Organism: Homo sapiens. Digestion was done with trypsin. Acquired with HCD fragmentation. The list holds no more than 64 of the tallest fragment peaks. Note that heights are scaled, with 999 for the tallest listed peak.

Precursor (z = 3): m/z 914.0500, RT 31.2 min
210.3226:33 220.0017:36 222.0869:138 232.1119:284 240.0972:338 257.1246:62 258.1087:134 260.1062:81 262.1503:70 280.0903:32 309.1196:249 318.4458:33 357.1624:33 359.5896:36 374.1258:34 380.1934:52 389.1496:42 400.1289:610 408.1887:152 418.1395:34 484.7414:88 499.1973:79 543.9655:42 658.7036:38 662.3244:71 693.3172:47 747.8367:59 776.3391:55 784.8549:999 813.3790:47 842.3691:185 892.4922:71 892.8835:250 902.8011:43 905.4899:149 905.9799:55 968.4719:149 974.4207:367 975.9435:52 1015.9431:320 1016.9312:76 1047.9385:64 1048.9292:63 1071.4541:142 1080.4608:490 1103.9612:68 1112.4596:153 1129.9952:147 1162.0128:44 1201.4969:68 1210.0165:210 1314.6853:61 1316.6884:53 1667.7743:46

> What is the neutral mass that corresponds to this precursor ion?
The value is 2739.128 Da, the product of (m/z − 1.00728) and 3.

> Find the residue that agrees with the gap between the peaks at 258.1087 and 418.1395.
Gap: 160.0308 | Match: cysteine (C) with carbamidomethylation | Residue mass: 160.0306

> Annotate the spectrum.
262.1503 (y2 +SR); 968.4719 (y7); 484.7414 (y7²⁺); 784.8549 (y12²⁺); 842.3691 (y13²⁺ +D); 892.8835 (y14²⁺ +T); 974.4207 (y15²⁺ +Y); 1047.9385 (y16²⁺ +M[Oxidation]); 1112.4596 (y17²⁺ +E); 258.1087 (b2 +EQ); 418.1395 (b3 +C[Carbamidomethyl]); 408.1887 (y3-NH3); 747.8367 (y11-NH3²⁺); 776.3391 (y12-NH3²⁺); 1015.9431 (y16-CH4SO²⁺); 1080.4608 (y17-CH4SO²⁺); 1103.9612 (y17-NH3²⁺); 240.0972 (b2-H2O); 400.1289 (b3-H2O); 499.1973 (b4-H2O); 232.1119 (int. C[Carbamidomethyl]V-CO); 260.1062 (int. C[Carbamidomethyl]V); 389.1496 (int. C[Carbamidomethyl]VE)

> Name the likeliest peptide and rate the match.
EQC[Carbamidomethyl]VEM[Oxidation]YTDGQWNDRNC[Carbamidomethyl]LYSR (0.90)